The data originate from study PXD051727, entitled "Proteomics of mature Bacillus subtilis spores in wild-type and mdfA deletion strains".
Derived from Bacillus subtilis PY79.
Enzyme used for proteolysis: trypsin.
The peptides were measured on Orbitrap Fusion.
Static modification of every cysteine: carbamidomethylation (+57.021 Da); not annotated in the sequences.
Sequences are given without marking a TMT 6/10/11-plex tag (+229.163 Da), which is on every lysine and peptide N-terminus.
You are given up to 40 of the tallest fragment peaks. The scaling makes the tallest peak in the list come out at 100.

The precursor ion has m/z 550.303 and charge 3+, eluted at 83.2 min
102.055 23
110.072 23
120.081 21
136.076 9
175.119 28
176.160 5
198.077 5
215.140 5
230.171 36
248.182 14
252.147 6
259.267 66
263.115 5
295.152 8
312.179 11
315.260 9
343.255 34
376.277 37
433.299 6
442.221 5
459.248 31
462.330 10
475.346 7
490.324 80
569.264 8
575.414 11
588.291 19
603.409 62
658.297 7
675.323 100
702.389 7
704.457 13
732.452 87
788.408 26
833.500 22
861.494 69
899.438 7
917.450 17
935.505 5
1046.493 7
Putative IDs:
1. LFLEEISEFHR [very strong]
Molecular formula: C74[13C]4H118N17[15N]O21
Explained intensity: 81%
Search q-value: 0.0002
Protein match: Polyketide biosynthesis 3-hydroxy-3-methylglutaryl-ACP synthase PksG (pksG, P40830)
Organism: Bacillus subtilis
Peak assignments:
mz,ion
102.06,imm. E
110.07,imm. H
120.08,imm. F
175.12,y1
230.17,whole tag
295.15,y2-NH3
312.18,y2
315.26,a1
343.26,b1
442.22,y3-NH3
459.25,y3
462.33,a2
490.32,b2
575.41,a3
588.29,y4
603.41,b3
658.30,y5-NH3
675.32,y5
704.46,a4
732.45,b4
788.41,y6
833.50,a5
861.49,b5
899.44,y7-H2O
917.45,y7
1046.49,y8